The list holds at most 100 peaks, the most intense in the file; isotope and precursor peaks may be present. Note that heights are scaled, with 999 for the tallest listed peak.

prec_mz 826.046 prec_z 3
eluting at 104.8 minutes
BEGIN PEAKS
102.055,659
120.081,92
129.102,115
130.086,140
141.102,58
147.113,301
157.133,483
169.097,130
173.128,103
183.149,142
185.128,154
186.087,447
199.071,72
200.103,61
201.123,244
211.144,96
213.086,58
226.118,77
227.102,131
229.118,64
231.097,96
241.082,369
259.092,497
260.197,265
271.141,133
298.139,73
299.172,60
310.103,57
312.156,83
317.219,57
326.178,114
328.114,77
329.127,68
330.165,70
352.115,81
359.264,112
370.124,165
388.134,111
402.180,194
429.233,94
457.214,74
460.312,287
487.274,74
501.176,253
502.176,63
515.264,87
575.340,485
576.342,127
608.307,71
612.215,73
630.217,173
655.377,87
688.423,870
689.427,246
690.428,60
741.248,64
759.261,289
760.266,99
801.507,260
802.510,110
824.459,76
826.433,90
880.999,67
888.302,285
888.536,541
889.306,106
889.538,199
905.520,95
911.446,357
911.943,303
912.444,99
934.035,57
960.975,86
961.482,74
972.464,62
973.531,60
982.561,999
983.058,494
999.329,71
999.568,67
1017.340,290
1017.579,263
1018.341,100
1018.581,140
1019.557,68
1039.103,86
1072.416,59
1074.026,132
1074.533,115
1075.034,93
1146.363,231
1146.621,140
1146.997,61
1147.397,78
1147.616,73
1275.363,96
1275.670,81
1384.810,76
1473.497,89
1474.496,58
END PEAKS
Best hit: AIPAGCGDEEEEEEESILDTVLK
Confidence: near certain, 99%
PTMs: none
Elemental formula: C103H166N24O44S
Bonds covered: 13 of 22
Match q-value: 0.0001
Taxon: Mus musculus
Neutral mass: 2475.116 Da
Peak labels: 102.055: imm. E, 129.102: y1-H2O, 130.086: y1-NH3, 147.113: y1, 157.133: a2, 185.128: b2, 226.118: int(PAG), 260.197: y2, 312.156: int(ESI-H2O), 329.127: int(PAGC), 330.165: int(ESI), 359.264: y3, 370.124: int(EEE-H2O), 388.134: int(EEE), 429.233: int(SILD), 460.312: y4, 501.176: int(PAGCGD), 502.176: int(PAGCGD) isotope, 575.340: y5, 576.342: y5 isotope, 688.423: y6, 689.427: y6 isotope, 690.428: y6 2nd isotope, 801.507: y7, 802.510: y7 isotope, 888.536: y8, 889.538: y8 isotope, 999.568: y9-H2O, 1017.579: y9, 1018.581: y9 isotope, 1072.416: b11, 1146.621: y10, 1147.616: y10 isotope, 1275.670: y11

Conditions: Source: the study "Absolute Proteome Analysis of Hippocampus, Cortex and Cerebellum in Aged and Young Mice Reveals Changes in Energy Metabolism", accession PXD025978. The sample under study is from Mus musculus. Sample conditions: strain: C57BL/10J; extract: SDS lysate, MED FASP LysC and trypsin digest. Proteolytic enzyme: trypsin. Acquisition details: instrument Q Exactive HF, fragmentation HCD.